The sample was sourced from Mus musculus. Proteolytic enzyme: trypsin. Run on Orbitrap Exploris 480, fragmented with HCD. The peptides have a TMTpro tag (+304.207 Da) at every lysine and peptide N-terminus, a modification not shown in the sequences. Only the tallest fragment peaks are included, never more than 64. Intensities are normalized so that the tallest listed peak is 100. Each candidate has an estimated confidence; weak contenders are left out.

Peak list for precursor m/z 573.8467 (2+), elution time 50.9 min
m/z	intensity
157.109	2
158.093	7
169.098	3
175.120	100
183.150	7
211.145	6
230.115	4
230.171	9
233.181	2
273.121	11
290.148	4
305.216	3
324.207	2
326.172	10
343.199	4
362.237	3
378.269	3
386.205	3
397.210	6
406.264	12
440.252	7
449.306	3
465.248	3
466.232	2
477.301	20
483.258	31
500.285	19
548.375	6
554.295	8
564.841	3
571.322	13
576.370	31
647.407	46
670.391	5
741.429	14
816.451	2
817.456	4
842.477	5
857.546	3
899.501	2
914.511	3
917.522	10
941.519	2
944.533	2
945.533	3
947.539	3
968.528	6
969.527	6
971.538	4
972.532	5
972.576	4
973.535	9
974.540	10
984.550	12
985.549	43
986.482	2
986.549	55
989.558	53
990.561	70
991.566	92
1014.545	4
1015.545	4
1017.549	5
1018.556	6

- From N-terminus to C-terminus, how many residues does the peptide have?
  The peptide is 8 residues long.

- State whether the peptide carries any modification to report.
  No modification to report.

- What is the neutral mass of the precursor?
  It is 1145.679 Da, since (m/z − 1.00728) × 2 gives that value.

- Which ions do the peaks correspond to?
  m/z 157.109: y1-H2O+
m/z 158.093: y1-NH3+
m/z 169.098: internal-AP
m/z 175.120: y1+
m/z 183.150: internal-PL-CO
m/z 211.145: internal-PL
m/z 273.121: y2-NH3+
m/z 290.148: y2+
m/z 305.216: intact tag
m/z 326.172: internal-PLD
m/z 378.269: a1+
m/z 386.205: y3-NH3+
m/z 397.210: internal-APLD
m/z 406.264: b1+
m/z 449.306: a2+
m/z 477.301: b2+
m/z 483.258: y4-NH3+
m/z 500.285: y4+
m/z 548.375: a3+
m/z 554.295: y5-NH3+
m/z 564.841: parent-H2O++
m/z 571.322: y5+
m/z 576.370: b3+
m/z 647.407: b4+
m/z 670.391: y6+
m/z 741.429: y7+
m/z 857.546: b6+
m/z 972.576: b7+

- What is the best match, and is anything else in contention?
  TAVAPLDR
How sure: high

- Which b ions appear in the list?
  b1, b2, b3, b4, b6 and b7.

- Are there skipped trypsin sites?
  None present.

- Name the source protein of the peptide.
  Mitochondrial coenzyme A transporter SLC25A42 (Slc25a42, Q8R0Y8), residues 49 to 56.

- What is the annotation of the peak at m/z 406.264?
  Identity of m/z 406.264: b1+ - the first residue (T), charge 1+.